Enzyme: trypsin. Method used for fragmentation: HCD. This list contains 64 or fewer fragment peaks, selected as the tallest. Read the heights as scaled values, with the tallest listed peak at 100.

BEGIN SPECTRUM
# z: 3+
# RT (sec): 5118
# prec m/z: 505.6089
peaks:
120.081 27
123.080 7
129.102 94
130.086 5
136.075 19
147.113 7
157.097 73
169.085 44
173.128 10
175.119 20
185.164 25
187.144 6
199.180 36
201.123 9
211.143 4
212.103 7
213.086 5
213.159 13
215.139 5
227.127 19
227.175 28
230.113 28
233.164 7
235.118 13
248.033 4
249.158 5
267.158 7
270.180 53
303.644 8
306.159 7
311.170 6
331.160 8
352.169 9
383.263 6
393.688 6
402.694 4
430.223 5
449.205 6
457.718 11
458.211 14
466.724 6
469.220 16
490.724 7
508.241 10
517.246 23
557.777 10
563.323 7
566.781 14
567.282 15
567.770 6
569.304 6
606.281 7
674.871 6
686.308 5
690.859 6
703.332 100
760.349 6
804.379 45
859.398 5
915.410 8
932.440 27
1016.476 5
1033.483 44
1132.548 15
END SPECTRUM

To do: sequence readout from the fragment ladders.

A precursor at m/z 505.6089 with charge 3+ means a neutral mass of 1513.805 Da.

For the y series, read from the C-terminus and start from water plus a proton (19.018):
y1 175.119: +156.101 = R
y2 306.159: +131.040 = M
y3 469.220: +163.061 = Y
y4 606.281: +137.061 = H
y5 703.332: +97.051 = P
y6 804.379: +101.047 = T
y7 932.440: +128.061 = Q
y8 1033.483: +101.043 = T
y9 1132.548: +99.065 = V
From the final y ion to the whole peptide (MH+): 382.26 = a gap (residues unknown)

b series (read from the N-terminus; start 1.007, a proton):
b? 157.097: +156.090 = possibly R, or G + V
b? 270.180: +113.083 = L/I
b? 383.263: +113.083 = L/I

Reading, N- to C-terminus: {156.090}LLVTQTPHYMR (unresolved stretches are given as masses). Mass does not tell L from I, so L stands for either.

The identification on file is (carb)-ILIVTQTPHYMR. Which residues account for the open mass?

156.090 = (carb)-I (calculated 156.090)
The peptide's calculated mass is 1513.808 Da.

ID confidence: 99%
Peak annotations: [(129.102, "a1"), (136.075, "Imm-Y"), (157.097, "b1"), (173.128, "internal VT-CO"), (175.119, "y1"), (185.164, "internal IV-CO"), (199.180, "internal LI-CO"), (201.123, "internal VT"), (212.103, "internal TQ-H2O"), (213.159, "internal IV"), (227.175, "internal LI"), (230.113, "internal TQ"), (235.118, "internal PH"), (270.180, "b2"), (303.644, "y4^2"), (306.159, "y2"), (331.160, "internal TQT"), (352.169, "y5^2"), (383.263, "b3"), (393.688, "y6-H2O^2"), (402.694, "y6^2"), (457.718, "y7-H2O^2"), (458.211, "y7-NH3^2"), (466.724, "y7^2"), (469.220, "y3"), (508.241, "y8-H2O^2"), (517.246, "y8^2"), (557.777, "y9-H2O^2"), (566.781, "y9^2"), (567.282, "y9^2+i"), (606.281, "y4"), (686.308, "y5-NH3"), (703.332, "y5"), (804.379, "y6"), (915.410, "y7-NH3"), (932.440, "y7"), (1033.483, "y8"), (1132.548, "y9")]